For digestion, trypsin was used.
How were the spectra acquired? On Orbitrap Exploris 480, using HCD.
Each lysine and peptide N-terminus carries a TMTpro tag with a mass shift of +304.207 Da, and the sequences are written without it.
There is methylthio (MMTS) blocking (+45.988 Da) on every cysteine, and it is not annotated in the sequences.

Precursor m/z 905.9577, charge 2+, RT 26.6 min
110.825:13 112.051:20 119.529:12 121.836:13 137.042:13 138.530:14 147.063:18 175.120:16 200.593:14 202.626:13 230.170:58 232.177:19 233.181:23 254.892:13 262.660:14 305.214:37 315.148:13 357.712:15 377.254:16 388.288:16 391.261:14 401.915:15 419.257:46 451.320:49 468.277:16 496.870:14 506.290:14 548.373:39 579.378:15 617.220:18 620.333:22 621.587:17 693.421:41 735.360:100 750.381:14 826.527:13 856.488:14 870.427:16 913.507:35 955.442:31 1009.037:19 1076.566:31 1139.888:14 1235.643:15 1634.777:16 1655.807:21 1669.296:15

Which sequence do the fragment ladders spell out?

Precursor m/z 905.9577, charge 2+, neutral mass 1809.901 Da.

The y-ion series, read from the C-terminus, with a start of 19.018 (water plus a proton):
y1 451.320: +432.302 = K(+304.21)
y2 579.378: +128.058 = Q
y? 693.421: +114.043 = a mass that would fit N, or G + G
y? 856.488: +163.067 = Y
y? 913.507: +57.019 = G
y? 1076.566: +163.059 = Y
From the end of the y ladder to the whole peptide (MH+): 734.34 = an unread stretch

b fragments, read from the N-terminus, starting with one proton (1.007):
b1 419.257: +418.250 = N with the terminal +304.21
b2 506.290: +87.033 = S
b3 620.333: +114.043 = N
b4 735.360: +115.027 = D
b6 955.442: +220.082 = maybe G + Y; order not shown

The steps fix NSNDYGY[114.043]QK, where a mass stands for residues that they leave open.

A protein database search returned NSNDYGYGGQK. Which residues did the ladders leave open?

GG accounts for the 114.043 gap (calc. 114.043).
The whole peptide comes to 1809.914 Da, against 1809.901 measured.

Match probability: 99%
Peak labels:
735.36 b(4)
451.32 y(1)
419.26 b(1)
693.42 y(4)
305.21 tag ion
913.51 y(6)
1076.57 y(7)
955.44 b(6)
620.33 b(3)
579.38 y(2)
856.49 y(5)
506.29 b(2)
391.26 a(1)